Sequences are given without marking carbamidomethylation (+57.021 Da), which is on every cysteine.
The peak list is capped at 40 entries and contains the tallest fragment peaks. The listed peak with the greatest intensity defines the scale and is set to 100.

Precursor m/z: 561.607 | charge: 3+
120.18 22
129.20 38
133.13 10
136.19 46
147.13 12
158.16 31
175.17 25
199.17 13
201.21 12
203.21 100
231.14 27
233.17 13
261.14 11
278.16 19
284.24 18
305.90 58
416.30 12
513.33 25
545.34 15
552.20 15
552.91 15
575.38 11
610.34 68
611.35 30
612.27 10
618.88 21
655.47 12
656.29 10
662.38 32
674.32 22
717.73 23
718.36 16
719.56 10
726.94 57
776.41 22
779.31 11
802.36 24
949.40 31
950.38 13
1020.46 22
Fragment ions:
y1 +R: 175.17
y3 +LK: 416.30
y4 +E: 545.34
y5 +E: 674.32
y6 +Q: 802.36
y7 +F: 949.40
y8 +A: 1020.46
y9(2+) +E: 575.38
y10(2+) +S: 618.88
y11(2+) +S: 662.38
y12(2+) +E: 726.94
y13(2+) +V: 776.41
b2 +MV: 231.14
a2: 203.21
y7 M+1: 950.38
Plausible peptides:
- MVESSEAFQEELKR [0.99]
Mods: none
Formula: C71H115N19O26S
Explained intensity: 44%
Organism: Drosophila melanogaster
Precursor neutral mass: 1681.799 Da
Order not shown by the fragments: L12-K13

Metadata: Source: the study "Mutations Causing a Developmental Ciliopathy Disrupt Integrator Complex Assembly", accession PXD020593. Species in the dataset: Drosophila melanogaster and Homo sapiens. Sample conditions: strain: S2. Protease used: trypsin. The spectra were recorded on Orbitrap Fusion. MS2 resolution: low (0.5 m/z tolerance).